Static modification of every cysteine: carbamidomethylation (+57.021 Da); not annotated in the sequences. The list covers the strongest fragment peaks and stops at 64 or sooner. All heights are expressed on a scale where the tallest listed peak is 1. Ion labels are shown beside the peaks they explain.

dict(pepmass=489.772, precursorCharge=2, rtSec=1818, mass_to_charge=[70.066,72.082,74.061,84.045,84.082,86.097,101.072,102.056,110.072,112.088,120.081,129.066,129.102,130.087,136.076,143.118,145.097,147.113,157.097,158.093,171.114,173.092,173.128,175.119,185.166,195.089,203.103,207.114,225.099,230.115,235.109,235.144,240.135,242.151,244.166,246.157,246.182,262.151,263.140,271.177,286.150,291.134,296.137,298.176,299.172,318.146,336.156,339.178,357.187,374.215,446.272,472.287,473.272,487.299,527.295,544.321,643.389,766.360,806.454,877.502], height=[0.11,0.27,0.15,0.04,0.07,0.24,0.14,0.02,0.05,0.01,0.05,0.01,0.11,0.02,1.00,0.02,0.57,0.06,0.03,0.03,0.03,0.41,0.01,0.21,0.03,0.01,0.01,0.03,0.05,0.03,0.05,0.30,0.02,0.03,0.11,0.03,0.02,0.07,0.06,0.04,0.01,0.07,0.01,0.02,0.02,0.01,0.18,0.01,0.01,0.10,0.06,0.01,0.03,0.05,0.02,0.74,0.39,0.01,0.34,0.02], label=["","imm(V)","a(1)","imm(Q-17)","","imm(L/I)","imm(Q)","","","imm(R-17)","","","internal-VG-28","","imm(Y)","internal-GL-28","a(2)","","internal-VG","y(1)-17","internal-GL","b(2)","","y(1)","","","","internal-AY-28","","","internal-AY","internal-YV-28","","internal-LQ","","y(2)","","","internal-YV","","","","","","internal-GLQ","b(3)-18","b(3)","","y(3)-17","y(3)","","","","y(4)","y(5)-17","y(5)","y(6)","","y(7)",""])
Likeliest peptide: TAYVGLQAR (secure)
Elemental formula: C43H71N13O13 | Monoisotopic mass: 977.5294 Da | Matched intensity: 84% | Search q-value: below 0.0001 | Neutral mass: 977.529 Da | Order not shown by the fragments: T1-A2

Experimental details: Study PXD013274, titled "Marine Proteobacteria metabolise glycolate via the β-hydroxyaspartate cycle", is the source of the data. The analysed material came from Paracoccus denitrificans PD1222. The peptides result from digestion with trypsin. The instrument in this experiment was Q Exactive.